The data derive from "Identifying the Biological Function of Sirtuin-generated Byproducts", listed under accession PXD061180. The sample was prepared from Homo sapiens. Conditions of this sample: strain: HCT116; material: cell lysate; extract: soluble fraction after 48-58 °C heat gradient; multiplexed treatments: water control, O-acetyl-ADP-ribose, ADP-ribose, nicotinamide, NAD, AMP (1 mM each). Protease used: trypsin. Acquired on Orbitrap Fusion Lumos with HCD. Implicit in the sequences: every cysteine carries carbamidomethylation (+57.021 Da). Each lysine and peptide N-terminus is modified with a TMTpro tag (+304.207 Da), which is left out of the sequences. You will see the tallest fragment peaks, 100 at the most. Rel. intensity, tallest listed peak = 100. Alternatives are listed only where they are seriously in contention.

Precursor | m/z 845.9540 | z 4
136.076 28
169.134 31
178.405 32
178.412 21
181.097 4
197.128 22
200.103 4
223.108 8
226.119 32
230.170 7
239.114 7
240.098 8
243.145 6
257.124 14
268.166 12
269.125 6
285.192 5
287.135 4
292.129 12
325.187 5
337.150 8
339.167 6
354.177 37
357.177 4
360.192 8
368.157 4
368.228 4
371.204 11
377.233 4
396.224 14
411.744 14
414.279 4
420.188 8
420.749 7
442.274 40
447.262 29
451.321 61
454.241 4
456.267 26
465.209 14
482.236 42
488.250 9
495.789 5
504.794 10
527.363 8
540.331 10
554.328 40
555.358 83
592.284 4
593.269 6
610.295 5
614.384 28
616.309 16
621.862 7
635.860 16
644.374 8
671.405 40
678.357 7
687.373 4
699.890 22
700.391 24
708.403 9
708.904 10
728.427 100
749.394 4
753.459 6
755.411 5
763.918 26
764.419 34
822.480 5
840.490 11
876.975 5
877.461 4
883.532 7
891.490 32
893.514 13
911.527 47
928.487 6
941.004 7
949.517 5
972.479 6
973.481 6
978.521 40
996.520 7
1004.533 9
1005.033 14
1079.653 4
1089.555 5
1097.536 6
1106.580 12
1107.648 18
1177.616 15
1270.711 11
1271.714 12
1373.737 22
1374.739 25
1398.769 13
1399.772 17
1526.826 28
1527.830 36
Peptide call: HIPTSAPVYQQPQQQPVAQSYGGYK (0.99)
PTMs: only the fixed ones; Formula: C141[13C]14H236N36[15N]4O44; Calculated mass: 3379.7810 Da; Precursor mass error: +1.7 ppm; Matched intensity: 84%; Protein match: LIM and SH3 domain protein 1 (LASP1, Q14847); Observed mass: 3379.787 Da; Order not shown by the fragments: P3-T4, P12-Q15, P16-V17
Peak annotations: 451.32 [y1], 614.38 [y2], 671.41 [y3], 728.43 [y4], 891.49 [y5], 978.52 [y6], 1106.58 [y7], 1177.62 [y8], 1373.74 [y10], 687.37 [y10++], 442.27 [b1], 555.36 [b2], 753.46 [b4], 377.23 [b4++], 840.49 [b5], 420.75 [b5++], 911.53 [b6], 456.27 [b6++], 504.79 [b7++], 1107.65 [b8], 554.33 [b8++], 1270.71 [b9], 635.86 [b9++], 1398.77 [b10], 699.89 [b10++], 1526.83 [b11], 763.92 [b11++], 1004.53 [b15++], 1089.56 [y7-NH3], 368.23 [b4-H2O++], 822.48 [b5-H2O], 411.74 [b5-H2O++], 893.51 [b6-H2O], 447.26 [b6-H2O++], 495.79 [b7-H2O++], 755.41 [b11-NH3++], 414.28 [a1], 527.36 [a2], 883.53 [a6], 1079.65 [a8], 169.13 [internal-PV-CO], 197.13 [internal-PV], 200.10 [internal-AQ], 226.12 [internal-QP], 257.12 [internal-QQ], 268.17 [internal-APV], 269.13 [internal-AQS-H2O], 287.14 [internal-AQS], 292.13 [internal-YQ], 325.19 [internal-QPV], 354.18 [internal-QQP], 357.18 [internal-PTSA], 360.19 [internal-PVY], 396.22 [internal-QPVA], 420.19 [internal-YQQ], 482.24 [internal-QQPQ], 488.25 [internal-PVYQ], 616.31 [internal-PVYQQ], 678.36 [internal-PQQQPV], 136.08 [Imm-Y], 700.39 [b10++ 13C], 764.42 [b11++ 13C], 1005.03 [b15++ 13C], 1271.71 [b9 13C], 1374.74 [y10 13C], 1399.77 [b10 13C], 1527.83 [b11 13C]